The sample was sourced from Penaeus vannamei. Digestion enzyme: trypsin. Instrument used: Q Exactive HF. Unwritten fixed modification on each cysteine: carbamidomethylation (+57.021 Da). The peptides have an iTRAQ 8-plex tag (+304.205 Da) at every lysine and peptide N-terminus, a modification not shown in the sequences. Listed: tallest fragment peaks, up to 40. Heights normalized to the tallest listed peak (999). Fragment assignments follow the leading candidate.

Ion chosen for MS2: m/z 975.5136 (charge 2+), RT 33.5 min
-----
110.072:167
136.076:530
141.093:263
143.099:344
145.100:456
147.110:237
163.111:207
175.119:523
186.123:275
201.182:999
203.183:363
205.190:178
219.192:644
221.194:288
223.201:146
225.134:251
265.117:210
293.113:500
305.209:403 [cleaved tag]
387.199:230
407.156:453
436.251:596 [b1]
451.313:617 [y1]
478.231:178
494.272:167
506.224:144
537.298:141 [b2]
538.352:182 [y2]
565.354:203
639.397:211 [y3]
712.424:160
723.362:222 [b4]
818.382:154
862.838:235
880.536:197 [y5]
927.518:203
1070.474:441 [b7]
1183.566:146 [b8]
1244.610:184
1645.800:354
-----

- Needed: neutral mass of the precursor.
  In daltons, 1949.013, from (m/z − 1.00728) × 2.

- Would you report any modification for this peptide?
  None to report.

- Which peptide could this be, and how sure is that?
  1) MTGETMDLQTSK | 0.99

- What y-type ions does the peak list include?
  y1, y2, y3 and y5.